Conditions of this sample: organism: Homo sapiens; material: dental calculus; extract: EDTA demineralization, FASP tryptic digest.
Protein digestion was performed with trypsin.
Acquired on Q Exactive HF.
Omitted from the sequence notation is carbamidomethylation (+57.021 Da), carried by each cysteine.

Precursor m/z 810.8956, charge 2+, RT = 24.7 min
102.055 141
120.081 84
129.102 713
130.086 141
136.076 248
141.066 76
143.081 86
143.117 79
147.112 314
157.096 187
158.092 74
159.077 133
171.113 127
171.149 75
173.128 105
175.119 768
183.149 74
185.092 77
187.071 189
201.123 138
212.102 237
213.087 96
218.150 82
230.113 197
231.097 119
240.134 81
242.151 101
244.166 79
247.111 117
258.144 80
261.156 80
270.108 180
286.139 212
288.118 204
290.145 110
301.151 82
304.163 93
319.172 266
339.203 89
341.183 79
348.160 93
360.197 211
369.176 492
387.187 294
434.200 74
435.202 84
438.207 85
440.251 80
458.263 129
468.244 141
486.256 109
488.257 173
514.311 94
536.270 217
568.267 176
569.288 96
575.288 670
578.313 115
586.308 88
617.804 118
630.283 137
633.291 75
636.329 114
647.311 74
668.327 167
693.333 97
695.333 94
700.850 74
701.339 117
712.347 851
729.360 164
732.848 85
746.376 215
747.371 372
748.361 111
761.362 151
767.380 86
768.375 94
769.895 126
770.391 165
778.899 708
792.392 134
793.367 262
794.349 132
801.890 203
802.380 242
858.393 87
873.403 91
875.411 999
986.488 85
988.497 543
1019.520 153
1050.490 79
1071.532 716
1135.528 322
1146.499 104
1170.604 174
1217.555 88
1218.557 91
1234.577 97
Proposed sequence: VGETVM(ox)IYHSQANR (almost certain, 99%)
Mods: oxidation on M6; Calculated monoisotopic mass: 1619.7726 Da; Mass error: +2.5 ppm; Neutral mass: 1619.777 Da
Interpreted peaks: {"102.055": "immonium E", "129.102": "a2+", "136.076": "immonium Y", "157.096": "b2+", "158.092": "y1-NH3+", "159.077": "int. GE-CO", "173.128": "int. TV-CO", "175.119": "y1+", "187.071": "int. GE", "201.123": "int. TV", "213.087": "int. ET-H2O", "231.097": "int. ET", "247.111": "int. VM(ox)", "258.144": "a3+", "270.108": "int. GET-H2O", "286.139": "b3+", "288.118": "int. GET", "348.160": "int. TVM(ox)", "360.197": "y3+", "369.176": "b4-H2O+", "387.187": "b4+", "438.207": "y7++", "458.263": "a5+", "468.244": "b5-H2O+", "486.256": "b5+", "488.257": "y4+", "536.270": "y9-CH4SO++", "568.267": "y9++", "569.288": "b6-CH4SO+", "575.288": "y5+", "617.804": "y10++", "633.291": "b6+", "636.329": "y11-CH4SO++", "668.327": "y11++", "700.850": "y12-CH4SO++", "712.347": "y6+", "729.360": "y13-CH4SO++", "732.848": "y12++", "746.376": "b7+", "761.362": "y13++", "778.899": "p-CH4SO++", "801.890": "p-H2O++", "802.380": "p-NH3++", "875.411": "y7+", "988.497": "y8+", "1071.532": "y9-CH4SO+", "1135.528": "y9+", "1170.604": "y10-CH4SO+"}